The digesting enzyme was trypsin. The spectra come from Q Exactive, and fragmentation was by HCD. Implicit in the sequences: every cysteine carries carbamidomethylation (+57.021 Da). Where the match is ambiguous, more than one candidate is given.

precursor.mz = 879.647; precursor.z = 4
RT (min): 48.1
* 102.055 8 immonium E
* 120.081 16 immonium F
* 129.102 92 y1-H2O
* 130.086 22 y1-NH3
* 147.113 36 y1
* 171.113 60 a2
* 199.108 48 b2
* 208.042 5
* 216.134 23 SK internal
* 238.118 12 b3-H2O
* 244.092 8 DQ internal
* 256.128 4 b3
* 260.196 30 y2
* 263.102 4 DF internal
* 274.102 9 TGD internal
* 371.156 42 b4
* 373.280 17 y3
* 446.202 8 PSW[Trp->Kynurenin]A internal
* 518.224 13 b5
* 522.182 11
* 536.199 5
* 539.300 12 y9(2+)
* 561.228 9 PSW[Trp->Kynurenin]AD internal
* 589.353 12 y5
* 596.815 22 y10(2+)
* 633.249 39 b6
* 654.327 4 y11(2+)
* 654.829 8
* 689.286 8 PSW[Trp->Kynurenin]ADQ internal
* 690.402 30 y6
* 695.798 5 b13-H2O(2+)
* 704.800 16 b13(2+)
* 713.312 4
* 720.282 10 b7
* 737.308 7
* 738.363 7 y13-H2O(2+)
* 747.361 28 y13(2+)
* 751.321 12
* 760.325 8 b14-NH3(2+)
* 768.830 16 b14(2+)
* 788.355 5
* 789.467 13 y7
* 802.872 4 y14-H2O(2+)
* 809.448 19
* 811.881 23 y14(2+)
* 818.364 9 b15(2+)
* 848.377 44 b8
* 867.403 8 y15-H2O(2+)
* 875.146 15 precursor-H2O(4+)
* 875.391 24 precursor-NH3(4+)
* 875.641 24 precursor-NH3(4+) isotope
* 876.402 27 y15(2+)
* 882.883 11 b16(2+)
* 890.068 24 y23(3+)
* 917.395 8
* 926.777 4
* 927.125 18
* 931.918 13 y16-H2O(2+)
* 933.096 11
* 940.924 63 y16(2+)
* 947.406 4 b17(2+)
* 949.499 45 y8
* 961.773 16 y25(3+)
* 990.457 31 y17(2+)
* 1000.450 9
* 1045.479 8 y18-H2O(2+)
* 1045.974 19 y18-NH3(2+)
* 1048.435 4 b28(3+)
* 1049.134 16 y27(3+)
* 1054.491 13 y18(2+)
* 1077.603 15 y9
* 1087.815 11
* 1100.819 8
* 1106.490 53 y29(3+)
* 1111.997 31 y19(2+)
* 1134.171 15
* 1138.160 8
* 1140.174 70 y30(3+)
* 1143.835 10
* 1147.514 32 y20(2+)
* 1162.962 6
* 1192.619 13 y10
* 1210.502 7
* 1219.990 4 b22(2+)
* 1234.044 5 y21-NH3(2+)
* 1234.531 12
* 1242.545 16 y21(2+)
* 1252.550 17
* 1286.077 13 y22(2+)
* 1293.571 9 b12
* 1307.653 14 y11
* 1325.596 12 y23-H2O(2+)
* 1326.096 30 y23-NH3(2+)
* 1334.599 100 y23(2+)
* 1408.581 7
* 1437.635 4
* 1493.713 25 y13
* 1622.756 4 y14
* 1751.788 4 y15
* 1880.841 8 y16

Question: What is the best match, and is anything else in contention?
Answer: PTGDFDSKPSW[Trp->Kynurenin]ADQVEEEGEDDKCVTSELLK
Estimated probability: 0.90

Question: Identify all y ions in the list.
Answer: y1, y2, y3, y5, y6, y7, y8, y9, y10, y11, y13, y14, y15, y16, y17, y18, y19, y20, y21, y22, y23, y25, y27, y29 and y30.

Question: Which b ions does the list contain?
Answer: b2, b3, b4, b5, b6, b7, b8, b12, b13, b14, b15, b16, b17, b22 and b28.

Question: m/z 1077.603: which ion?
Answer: The ion at m/z 1077.603 is y9, corresponding to the last 9 residues (KCVTSELLK), charge 1+.

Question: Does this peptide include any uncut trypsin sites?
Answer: The sequence shows 1: after K23.